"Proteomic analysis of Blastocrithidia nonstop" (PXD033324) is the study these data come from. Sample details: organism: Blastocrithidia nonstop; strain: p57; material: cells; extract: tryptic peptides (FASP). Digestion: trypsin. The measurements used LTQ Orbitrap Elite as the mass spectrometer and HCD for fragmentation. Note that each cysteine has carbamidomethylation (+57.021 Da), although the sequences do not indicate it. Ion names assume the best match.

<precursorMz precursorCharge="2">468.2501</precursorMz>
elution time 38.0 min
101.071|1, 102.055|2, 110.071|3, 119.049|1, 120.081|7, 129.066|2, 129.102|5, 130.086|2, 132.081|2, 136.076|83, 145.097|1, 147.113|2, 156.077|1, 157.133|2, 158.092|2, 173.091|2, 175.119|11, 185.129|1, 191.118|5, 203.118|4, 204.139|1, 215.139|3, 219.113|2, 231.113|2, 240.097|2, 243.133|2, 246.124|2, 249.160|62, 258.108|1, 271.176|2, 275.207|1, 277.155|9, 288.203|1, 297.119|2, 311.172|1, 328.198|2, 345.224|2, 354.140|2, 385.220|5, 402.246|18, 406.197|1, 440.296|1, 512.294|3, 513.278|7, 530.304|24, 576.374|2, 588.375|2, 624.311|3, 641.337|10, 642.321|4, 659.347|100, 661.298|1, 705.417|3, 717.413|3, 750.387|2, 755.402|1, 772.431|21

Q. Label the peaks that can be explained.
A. {"y1": 175.12, "y2": 288.20, "y3": 345.22, "y4": 402.25, "y5": 530.30, "y6": 659.35, "y7": 772.43, "b2": 277.16, "b3": 406.20, "y1-17": 158.09, "y2-17": 271.18, "y3-17": 328.20, "y4-17": 385.22, "y5-17": 513.28, "y6-18": 641.34, "y6-17": 642.32, "y7-17": 755.40, "a2": 249.16, "internal-IE-28": 215.14, "internal-EQ-18": 240.10, "internal-IE": 243.13, "internal-EQ": 258.11, "imm. Q": 101.07, "imm. E": 102.06, "imm. Y": 136.08}

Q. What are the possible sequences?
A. YIEQGGLR (confident, 99%)

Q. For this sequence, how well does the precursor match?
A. The calculated value is m/z 468.2509, and the resulting error is -1.7 ppm.